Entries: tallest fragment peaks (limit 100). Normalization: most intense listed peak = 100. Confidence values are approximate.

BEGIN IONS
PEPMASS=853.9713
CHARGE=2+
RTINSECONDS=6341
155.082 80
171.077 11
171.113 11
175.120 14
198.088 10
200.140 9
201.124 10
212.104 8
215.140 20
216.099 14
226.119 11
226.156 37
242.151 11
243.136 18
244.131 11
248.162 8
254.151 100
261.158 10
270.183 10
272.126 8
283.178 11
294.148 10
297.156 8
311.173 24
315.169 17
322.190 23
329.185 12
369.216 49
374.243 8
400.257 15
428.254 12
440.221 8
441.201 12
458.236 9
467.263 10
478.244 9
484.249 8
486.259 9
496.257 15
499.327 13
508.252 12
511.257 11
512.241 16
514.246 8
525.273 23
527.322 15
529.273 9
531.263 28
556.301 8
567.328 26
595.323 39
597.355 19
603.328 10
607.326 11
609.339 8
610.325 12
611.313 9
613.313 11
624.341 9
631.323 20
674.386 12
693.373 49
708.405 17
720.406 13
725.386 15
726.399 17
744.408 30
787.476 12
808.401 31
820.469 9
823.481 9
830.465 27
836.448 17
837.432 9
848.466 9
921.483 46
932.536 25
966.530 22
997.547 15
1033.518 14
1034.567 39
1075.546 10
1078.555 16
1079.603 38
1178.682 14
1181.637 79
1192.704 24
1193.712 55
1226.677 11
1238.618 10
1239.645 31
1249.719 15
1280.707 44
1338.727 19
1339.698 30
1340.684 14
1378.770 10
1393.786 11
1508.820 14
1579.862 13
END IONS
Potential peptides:
1. QSLEAVLIQTVYNTK | high
Modifications: none
Molecular formula: C76H127N19O25
Calculated mass: 1705.9251 Da
Precursor error: +1.8 ppm
Matched intensity: 15%
Bonds covered: 10 of 14
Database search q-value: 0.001
Source protein: Basement membrane-specific heparan sulfate proteoglycan core protein (HSPG2, P98160)
Residues: 687-701
Fragment annotation: 198.088 -> b2-H2O | 216.099 -> b2 | 248.162 -> y2 | 311.173 -> b3-H2O | 329.185 -> b3 | 440.221 -> b4-H2O | 441.201 -> b4-NH3 | 511.257 -> b5-H2O | 512.241 -> b5-NH3 | 525.273 -> y4 | 610.325 -> b6-H2O | 611.313 -> b6-NH3 | 624.341 -> y5 | 725.386 -> y6 | 966.530 -> y8 | 1079.603 -> y9 | 1178.682 -> y10 | 1249.719 -> y11 | 1378.770 -> y12

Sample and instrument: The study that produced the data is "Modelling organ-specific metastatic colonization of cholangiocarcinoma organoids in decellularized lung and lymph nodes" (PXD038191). In terms of species, the sample is from Homo sapiens. Recorded for this sample: material: decellularized lung tissue. For digestion, trypsin was used. Fragmentation was carried out by HCD, with Orbitrap Fusion Lumos as the instrument.